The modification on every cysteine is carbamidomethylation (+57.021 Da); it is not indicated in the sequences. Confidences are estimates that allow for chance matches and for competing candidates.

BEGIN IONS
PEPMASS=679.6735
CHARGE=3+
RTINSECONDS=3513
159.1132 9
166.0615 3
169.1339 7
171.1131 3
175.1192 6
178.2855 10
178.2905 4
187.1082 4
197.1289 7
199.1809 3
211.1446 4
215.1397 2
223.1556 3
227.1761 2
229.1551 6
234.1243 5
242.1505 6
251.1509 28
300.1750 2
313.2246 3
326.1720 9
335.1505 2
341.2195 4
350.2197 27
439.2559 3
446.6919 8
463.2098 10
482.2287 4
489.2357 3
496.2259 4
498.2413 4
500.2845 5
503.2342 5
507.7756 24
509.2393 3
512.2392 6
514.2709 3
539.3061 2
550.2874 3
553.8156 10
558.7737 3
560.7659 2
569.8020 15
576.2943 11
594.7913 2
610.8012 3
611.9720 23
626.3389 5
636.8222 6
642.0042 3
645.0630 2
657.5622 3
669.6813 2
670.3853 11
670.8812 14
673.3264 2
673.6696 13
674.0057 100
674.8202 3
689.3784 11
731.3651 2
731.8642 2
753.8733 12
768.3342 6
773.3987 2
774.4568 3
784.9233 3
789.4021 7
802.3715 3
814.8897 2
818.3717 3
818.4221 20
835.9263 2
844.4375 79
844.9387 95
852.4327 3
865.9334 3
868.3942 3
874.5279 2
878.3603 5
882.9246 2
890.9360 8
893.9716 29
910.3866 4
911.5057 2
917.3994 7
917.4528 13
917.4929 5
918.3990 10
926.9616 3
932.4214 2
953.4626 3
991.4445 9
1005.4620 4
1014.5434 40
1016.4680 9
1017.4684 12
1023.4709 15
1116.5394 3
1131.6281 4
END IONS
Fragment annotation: y1 +R 175.12, y2 +C 335.15, y3 +Q 463.21, y4 +I 576.29, y5 +L 689.38, y6 +E 818.42, y7 +V 917.49, y8 +P 1014.54, y8++ 507.78, y14++ 890.94, b7 910.39, b8 +I 1023.47, b8++ 512.24, b9++ +P 560.77, b11++ +VE 674.82, b12++ +L 731.37, b7-H2O++ 446.69, b8-H2O 1005.46, b8-H2O++ 503.23, a2 229.16, parent-H2O+++ 673.67, int. PVE 326.17, int. IPVE 439.26, b12++ iso1 731.86
Candidate: E(me)LCQNHNIPVELIQCR
Certainty: 85%
Also possible: n/a
Elemental formula: C85H141N27O27S2 | Calculated mass: 2035.9932 Da | Precursor mass error: +2.7 ppm | Explained intensity: 24% | Bond coverage: 10 of 15 | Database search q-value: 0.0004 | From protein: PTS system galactitol-specific EIIB component (gatB, P37188) | Taxon: Escherichia coli | Measured neutral mass: 2035.999 Da

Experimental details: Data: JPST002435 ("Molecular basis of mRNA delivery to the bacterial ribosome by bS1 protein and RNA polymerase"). The sample comes from Escherichia coli. Whole-cell cross-linking of E. coli, RpoB pull-down, digestion, peptide size-exclusion chromatography fractionation; LC-MS/MS on Orbitrap Fusion Lumos. The sample: fraction: peptide SEC fraction 10. Digested with trypsin. Which instrument and fragmentation? Orbitrap Fusion Lumos and HCD.